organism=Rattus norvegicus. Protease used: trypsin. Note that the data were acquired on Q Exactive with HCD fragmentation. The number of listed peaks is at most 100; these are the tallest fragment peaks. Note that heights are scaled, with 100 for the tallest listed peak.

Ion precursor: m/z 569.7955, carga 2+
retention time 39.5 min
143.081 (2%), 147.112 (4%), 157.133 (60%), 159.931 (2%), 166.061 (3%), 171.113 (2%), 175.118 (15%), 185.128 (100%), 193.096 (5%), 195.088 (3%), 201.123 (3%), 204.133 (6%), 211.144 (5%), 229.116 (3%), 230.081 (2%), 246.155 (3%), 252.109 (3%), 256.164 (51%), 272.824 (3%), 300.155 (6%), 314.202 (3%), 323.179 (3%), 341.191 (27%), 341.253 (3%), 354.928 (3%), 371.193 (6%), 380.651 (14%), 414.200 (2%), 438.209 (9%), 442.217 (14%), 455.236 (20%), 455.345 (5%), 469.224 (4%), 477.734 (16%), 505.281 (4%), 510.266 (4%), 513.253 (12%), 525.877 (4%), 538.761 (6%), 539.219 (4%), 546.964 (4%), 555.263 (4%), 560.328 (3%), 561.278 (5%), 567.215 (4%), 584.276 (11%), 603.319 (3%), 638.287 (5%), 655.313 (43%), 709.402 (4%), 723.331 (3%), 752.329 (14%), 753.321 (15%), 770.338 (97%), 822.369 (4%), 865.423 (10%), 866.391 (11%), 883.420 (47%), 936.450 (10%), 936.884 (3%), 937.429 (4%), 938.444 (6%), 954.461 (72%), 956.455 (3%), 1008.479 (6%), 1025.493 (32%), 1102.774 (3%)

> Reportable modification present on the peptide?
No, nothing to report.

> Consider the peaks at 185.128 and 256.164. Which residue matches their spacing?
The step is 71.036; alanine (A) has residue mass 71.037 and matches it.

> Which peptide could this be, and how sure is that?
IAALDAENHGK - 99%

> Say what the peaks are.
143.081 (internal-AA) | 147.112 (y1) | 157.133 (a2) | 185.128 (b2) | 195.088 (internal-HG) | 201.123 (internal-LD-28) | 204.133 (y2) | 229.116 (internal-LD) | 252.109 (internal-NH) | 256.164 (b3) | 300.155 (internal-ALD) | 323.179 (y3-18) | 341.191 (y3) | 371.193 (internal-AALD) | 438.209 (y4-17) | 442.217 (y8^2+) | 455.236 (y4) | 469.224 (y9-17^2+) | 477.734 (y9^2+) | 513.253 (y10^2+) | 561.278 (parent-17^2+) | 584.276 (y5) | 638.287 (y6-17) | 655.313 (y6) | 752.329 (y7-18) | 770.338 (y7) | 866.391 (y8-17) | 883.420 (y8) | 936.450 (y9-18) | 937.429 (y9-17) | 954.461 (y9) | 1008.479 (y10-17) | 1025.493 (y10)

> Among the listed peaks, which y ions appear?
y1, y2, y3, y4, y5, y6, y7, y8, y9 and y10.

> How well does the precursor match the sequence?
Error -1.2 ppm vs. calculated m/z 569.7962.